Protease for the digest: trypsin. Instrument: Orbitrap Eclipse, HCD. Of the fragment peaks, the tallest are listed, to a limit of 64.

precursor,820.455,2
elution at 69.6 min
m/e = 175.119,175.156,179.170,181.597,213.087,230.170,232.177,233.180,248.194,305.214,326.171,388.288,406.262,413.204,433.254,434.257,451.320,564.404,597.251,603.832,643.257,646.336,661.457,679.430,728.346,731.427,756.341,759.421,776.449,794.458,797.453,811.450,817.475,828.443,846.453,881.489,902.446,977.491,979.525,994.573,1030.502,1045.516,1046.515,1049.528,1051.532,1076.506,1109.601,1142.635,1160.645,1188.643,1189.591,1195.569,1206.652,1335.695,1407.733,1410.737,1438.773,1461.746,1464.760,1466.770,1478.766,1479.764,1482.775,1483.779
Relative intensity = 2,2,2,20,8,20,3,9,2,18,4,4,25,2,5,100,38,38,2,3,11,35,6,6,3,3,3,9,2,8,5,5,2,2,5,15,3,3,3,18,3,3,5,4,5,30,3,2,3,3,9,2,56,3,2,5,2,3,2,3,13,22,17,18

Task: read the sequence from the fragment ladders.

The 2+ precursor at m/z 820.455 corresponds to a neutral mass of 1638.895 Da.

y fragments, read from the C-terminus, starting with one water and one proton (19.018):
y1 451.320: +432.302 = K(+304.21)
y2 564.404: +113.084 = L/I
y3 679.430: +115.026 = D
y4 794.458: +115.028 = tentatively D
y5 881.489: +87.031 = S
y6 994.573: +113.084 = L/I
y7 1109.601: +115.028 = D
y8 1206.652: +97.051 = P
Final y -> MH+: 433.25 = E with the terminal +304.21

b ions: N-terminus first, starting mass one proton (1.007):
b1 434.257: +433.250 = E with the terminal +304.21
b3 646.336: +212.079 = a mass that would fit D + P
b4 759.421: +113.085 = L/I
b5 846.453: +87.032 = S
b7 1076.506: +230.053 = tentatively D + D
b8 1189.591: +113.085 = L/I
From the last b ion up to MH+ less water: 432.30 = K(+304.21)

Putting the steps together: [TMTpro]-EPDLS[gap 115.028]DLK[TMTpro]. This is not a full sequence. Each L may be isoleucine.

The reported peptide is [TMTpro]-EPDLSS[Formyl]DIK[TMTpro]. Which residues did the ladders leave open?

S[Formyl] weighs 115.027, for the gap of 115.028.
Whole peptide: calculated 1638.896 Da, measured 1638.895.

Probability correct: 90%
Assigned peaks: y1 at 451.320 | y2 at 564.404 | y3 at 679.430 | y4 at 794.458 | y5 at 881.489 | y6 at 994.573 | y7 at 1109.601 | y8 at 1206.652 | y8^2+ at 603.832 | b1 at 434.257 | b3 at 646.336 | b4 at 759.421 | b5 at 846.453 | b7 at 1076.506 | b8 at 1189.591 | y4-H2O at 776.449 | y8-H2O at 1188.643 | b5-H2O at 828.443 | a1 at 406.262 | a4 at 731.427 | parent-H2O^2+ at 811.450 | internal PD at 213.087 | internal PDL at 326.171 | internal PDLS at 413.204 | internal PDLSS[Formyl]D at 643.257 | intact tag at 305.214